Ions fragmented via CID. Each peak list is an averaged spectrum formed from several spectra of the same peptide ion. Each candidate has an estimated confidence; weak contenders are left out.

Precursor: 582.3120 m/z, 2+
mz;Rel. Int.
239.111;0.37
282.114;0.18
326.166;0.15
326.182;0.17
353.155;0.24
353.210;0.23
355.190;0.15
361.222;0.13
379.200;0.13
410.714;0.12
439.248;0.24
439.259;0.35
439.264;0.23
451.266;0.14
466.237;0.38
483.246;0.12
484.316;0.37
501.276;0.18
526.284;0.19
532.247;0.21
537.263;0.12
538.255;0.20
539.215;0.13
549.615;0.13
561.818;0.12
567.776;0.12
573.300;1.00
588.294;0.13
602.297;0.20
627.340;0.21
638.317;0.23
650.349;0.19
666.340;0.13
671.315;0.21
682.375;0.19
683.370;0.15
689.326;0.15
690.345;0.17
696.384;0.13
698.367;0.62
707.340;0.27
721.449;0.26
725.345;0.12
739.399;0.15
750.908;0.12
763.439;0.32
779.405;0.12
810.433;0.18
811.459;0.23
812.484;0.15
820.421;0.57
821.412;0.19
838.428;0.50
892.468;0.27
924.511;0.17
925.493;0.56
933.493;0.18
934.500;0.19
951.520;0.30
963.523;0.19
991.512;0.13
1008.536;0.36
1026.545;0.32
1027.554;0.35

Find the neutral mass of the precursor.
M = (m/z − 1.00728) × 2 = 1162.609 Da.

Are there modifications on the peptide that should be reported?
No, none to report.

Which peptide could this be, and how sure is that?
{"HTNIATSLLGH": "99%"}

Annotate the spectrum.
326.182: y3; 439.264: y4; 526.284: y5; 627.340: y6; 698.367: y7; 811.459: y8; 925.493: y9; 1026.545: y10; 239.111: b2; 353.155: b3; 466.237: b4; 537.263: b5; 638.317: b6; 725.345: b7; 838.428: b8; 951.520: b9; 1008.536: b10; 707.340: b7-H2O; 820.421: b8-H2O; 821.412: b8-NH3; 410.714: b8-H2O(2+); 933.493: b9-H2O; 934.500: b9-NH3; 991.512: b10-NH3; 810.433: a8; 573.300: precursor-H2O(2+); 1027.554: y10 iso1

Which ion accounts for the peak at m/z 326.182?
The ion observed at m/z 326.182 is y3. It represents the last 3 residues (LGH), charge 1+.

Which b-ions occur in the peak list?
b2, b3, b4, b5, b6, b7, b8, b9 and b10.

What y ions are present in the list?
y3, y4, y5, y6, y7, y8, y9 and y10.